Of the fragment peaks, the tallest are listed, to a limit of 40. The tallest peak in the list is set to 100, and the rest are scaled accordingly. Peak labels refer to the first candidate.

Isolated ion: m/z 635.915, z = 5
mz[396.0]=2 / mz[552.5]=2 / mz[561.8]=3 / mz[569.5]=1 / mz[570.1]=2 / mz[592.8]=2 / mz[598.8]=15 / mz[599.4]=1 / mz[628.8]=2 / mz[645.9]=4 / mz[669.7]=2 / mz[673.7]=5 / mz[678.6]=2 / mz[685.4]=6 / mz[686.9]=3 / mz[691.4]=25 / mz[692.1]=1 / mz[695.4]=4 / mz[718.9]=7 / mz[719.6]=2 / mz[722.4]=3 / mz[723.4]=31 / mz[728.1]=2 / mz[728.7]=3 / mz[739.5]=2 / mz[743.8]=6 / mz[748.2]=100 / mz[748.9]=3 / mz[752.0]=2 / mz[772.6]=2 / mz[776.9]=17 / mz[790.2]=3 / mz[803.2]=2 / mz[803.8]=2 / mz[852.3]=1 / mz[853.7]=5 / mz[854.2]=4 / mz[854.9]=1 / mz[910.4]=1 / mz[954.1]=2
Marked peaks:
m/z 645.9: y10(2+)
m/z 695.4: y11(2+) +V
m/z 752.0: y12(2+) +L
m/z 854.2: y14(2+) +TC
m/z 561.8: b11(2+)
m/z 776.9: b15-H2O(2+)
Sequence: ADVQAHGEGQEFSITCLVDEEEMKKLLR [highly likely, 90%]
Modifications: none
Intensity explained: 12%
Cleavages seen: 5 of 27
From protein: Inter-alpha-trypsin inhibitor heavy chain H1 (ITIH1, P19827)
Location: 525-552
Stretches of unproven order: A1-E11, F12-I14, T15-C16, D19-R28

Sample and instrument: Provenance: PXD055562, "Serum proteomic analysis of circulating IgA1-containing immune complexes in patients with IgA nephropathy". Source organism: Homo sapiens. The study asks which serum proteins travel with IgA1 in circulating immune complexes in IgA nephropathy. Serum IgA1 from patients and healthy controls was purified and separated by size exclusion chromatography into three molecular forms: immune complexes, polymeric IgA1 and monomeric IgA1. Each form was proteolytically digested and its proteome profiled by LC-MS. The digest was prepared with trypsin. Analysis was carried out on LTQ Orbitrap Velos. Fragment tolerance: 0.5 m/z.